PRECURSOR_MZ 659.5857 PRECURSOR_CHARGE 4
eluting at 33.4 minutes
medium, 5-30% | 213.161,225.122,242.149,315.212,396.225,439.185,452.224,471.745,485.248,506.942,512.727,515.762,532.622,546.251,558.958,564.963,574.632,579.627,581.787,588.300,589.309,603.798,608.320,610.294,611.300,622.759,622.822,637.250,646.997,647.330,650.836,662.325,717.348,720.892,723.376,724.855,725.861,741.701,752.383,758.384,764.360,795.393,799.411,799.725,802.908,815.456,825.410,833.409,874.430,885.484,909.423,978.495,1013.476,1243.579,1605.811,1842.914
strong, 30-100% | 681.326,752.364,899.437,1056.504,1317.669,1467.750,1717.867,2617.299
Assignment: QLATHEIGHSIGLQHNFAASAYGGR
Estimated confidence: probable
PTMs: none | Chemical formula: C115H175N37O35 | Theoretical neutral mass: 2634.3051 Da | Precursor mass error: +3.2 ppm | Intensity explained: 37% | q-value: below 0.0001 | From protein: Zinc-dependent metalloprotease, MMP subfamily 2 (CCNA_03467, A0A0H3CF07) | Location: 428-452 | Protein's organism: Caulobacter vibrioides | Neutral mass: 2634.314 Da | Order not shown by the fragments: Q1-L2, A3-E6, G8-I11, L13-H15, S20-A21, Y22-R25
Annotated peaks: b2-NH3 (225.122), b2 (242.149), b4-H2O (396.225), y4 (452.224), b9-H2O 2+ (485.248), b16 3+ (579.627), y6 (610.294), b12 2+ (622.822), b6-H2O (662.325), y7 (681.326), y14 2+ (724.855), y8 (752.364), b15-H2O 2+ (802.908), b8-NH3 (833.409), y9 (899.437), y19 2+ (978.495), y10 (1013.476), b14-H2O (1467.750), b15-NH3 (1605.811), y18 (1842.914)

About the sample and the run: The sample was taken from Caulobacter vibrioides NA1000. Recorded for this sample: strain: NA1000; material: whole cells. The enzyme used for digestion was trypsin. Data were collected on timsTOF Pro.